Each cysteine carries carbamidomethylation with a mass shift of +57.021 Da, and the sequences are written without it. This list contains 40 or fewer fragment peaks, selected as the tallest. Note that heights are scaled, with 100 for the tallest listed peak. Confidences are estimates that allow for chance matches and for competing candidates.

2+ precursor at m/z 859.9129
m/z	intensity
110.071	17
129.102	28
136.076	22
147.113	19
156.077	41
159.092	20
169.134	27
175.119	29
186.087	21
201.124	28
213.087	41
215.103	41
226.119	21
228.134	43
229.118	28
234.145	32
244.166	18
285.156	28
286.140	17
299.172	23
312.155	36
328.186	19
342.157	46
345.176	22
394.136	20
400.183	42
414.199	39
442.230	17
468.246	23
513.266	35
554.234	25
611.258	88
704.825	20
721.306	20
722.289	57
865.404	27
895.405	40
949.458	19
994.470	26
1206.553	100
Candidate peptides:
1. VDINAPDVGVQGPDWH [high, 99%]
Chemical formula: C76H111N21O25
Monoisotopic mass: 1717.8060 Da
Error: +3.1 ppm
Explained intensity: 71%
From protein: Neuroblast differentiation-associated protein AHNAK (AHNAK, Q09666)
Order not fixed by the main ion series: V1-D2, P6-D7, G9-Q11, P13-D14
Peak annotations: [(1206.553, "y(11)+"), (611.258, "y(5)+"), (722.289, "y(6)-NH3+"), (342.157, "y(2)+"), (228.134, "internal IN"), (213.087, "internal PD"), (156.077, "y(1)+"), (215.103, "b(2)+"), (895.405, "y(8)+"), (414.199, "internal DINA"), (312.155, "internal PDV"), (513.266, "b(5)+"), (201.124, "internal DI-CO"), (229.118, "internal DI"), (285.156, "internal GVQ"), (994.470, "y(9)+"), (554.234, "y(4)+"), (299.172, "internal INA"), (468.246, "internal PDVGV"), (186.087, "internal NA"), (721.306, "y(6)-H2O+"), (159.092, "immonium W"), (328.186, "b(3)+"), (442.230, "b(4)+"), (110.071, "immonium H")]

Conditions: Organism: Homo sapiens. Conditions of this sample: clinical group: histologically normal; time: adult; material: gallbladder; extract: basic reversed-phase peptide fractionation; method: basic reversed-phase fractionation, LTQ Orbitrap Elite; fraction: 06. The fragments were produced by HCD.